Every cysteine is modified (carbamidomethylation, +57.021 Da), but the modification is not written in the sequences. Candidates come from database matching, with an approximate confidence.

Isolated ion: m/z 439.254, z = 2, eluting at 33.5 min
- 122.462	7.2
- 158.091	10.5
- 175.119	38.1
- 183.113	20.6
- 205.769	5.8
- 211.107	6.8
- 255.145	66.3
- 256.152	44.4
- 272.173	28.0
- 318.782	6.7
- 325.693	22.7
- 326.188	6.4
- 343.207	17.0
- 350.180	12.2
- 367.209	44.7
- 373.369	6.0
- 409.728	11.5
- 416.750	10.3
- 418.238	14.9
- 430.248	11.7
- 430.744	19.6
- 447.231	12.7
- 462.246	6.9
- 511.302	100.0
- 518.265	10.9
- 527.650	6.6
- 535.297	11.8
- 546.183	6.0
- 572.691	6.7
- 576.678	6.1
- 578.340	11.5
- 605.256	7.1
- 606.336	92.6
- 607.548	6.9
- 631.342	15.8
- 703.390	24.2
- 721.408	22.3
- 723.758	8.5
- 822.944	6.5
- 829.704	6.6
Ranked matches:
  [Gln->pyro-Glu]-QVRPAAPR: 99%
PTMs: cyclisation to pyroglutamate on the N-terminus; Formula: C38H64N14O10; Bonds covered: 5 of 7; From protein: Small ribosomal subunit protein eS10B (rps1002, O13614); Protein positions: 94-101; Organism: Schizosaccharomyces pombe; Precursor neutral mass: 876.493 Da
Labelled peaks: 158.091 (y1-NH3) | 175.119 (y1) | 183.113 (a2) | 211.107 (b2) | 255.145 (y2-NH3) | 256.152 (y5++) | 272.173 (y2) | 325.693 (y6-NH3++) | 326.188 (y3-NH3) | 343.207 (y3) | 350.180 (b3-NH3) | 367.209 (b3) | 430.248 (prec-H2O++) | 430.744 (prec-NH3++) | 447.231 (b4-NH3) | 511.302 (y5) | 518.265 (b5-NH3) | 535.297 (b5) | 578.340 (a6) | 606.336 (b6) | 703.390 (b7)

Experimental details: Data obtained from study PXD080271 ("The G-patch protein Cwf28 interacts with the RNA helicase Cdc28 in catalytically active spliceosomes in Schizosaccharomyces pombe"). The origin of the sample is Schizosaccharomyces pombe. Conditions of this sample: strain: h- cwf28-TAP::KanMX4; genotype: Cwf28 C-terminally TAP-tagged; material: tandem affinity purification eluate from cells; treatment: bait: Cwf28-TAP; medium: YE + 5S, 32 °C; extract: tandem affinity purification, tryptic digest. The peptides come from proteins digested with trypsin. MS2 spectra: HCD, acquired on LTQ Orbitrap Elite.